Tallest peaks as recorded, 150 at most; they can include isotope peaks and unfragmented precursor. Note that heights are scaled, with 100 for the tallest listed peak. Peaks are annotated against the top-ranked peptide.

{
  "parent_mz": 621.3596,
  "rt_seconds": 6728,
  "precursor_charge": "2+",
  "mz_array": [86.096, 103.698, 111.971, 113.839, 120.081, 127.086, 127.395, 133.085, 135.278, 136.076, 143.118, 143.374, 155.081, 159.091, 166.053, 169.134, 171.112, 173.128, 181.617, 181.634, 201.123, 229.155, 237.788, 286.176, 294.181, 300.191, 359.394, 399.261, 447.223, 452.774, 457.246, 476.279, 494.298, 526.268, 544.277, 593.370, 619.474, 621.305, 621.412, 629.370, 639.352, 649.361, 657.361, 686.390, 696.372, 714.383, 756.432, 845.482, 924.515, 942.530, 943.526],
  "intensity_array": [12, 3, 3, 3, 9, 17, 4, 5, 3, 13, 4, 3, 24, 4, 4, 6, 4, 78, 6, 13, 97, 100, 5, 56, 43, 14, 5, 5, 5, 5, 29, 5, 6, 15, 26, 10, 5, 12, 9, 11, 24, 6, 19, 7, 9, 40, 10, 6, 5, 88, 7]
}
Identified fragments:
| m/z | ion |
|---|---|
| 229.155 | y2+ |
| 286.176 | y3+ |
| 399.261 | y4+ |
| 649.361 | y6+ |
| 845.482 | y8+ |
| 942.530 | y9+ |
| 201.123 | b2+ |
| 300.191 | b3+ |
| 494.298 | b5+ |
| 593.370 | b6+ |
| 756.432 | b7+ |
| 924.515 | y9-H2O+ |
| 173.128 | a2+ |
| 127.086 | int GP-CO |
| 143.118 | int IG-CO |
| 155.081 | int GP |
| 171.112 | int IG |
| 294.181 | int VPP |
| 447.223 | int PVYS |
| 457.246 | int PPVY |
| 544.277 | int PPVYS |
| 657.361 | int PPVYSI |
| 86.096 | imm L/I |
| 136.076 | imm Y |
| 943.526 | y9+ isotope |
Putative peptide: SIVPPVYSIGPL
P(correct): 0.99
Mods: none; Elemental formula: C60H96N12O16; Calculated monoisotopic mass: 1240.7067 Da; Error: -1.7 ppm; Explained intensity: 76%; Backbone bonds with an ion: 9 of 11; Precursor neutral mass: 1240.705 Da; Specificity: one end was not made by the enzyme

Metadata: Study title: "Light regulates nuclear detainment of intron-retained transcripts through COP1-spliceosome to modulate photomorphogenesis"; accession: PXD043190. The sample was sourced from Arabidopsis thaliana. Sample conditions: genotype: DCS1 overexpression (YFP tag); treatment: immunoprecipitation bait DCS1 (YFP tag). Enzymatic digestion was performed using trypsin. Spectra from Orbitrap Fusion, fragmentation method HCD.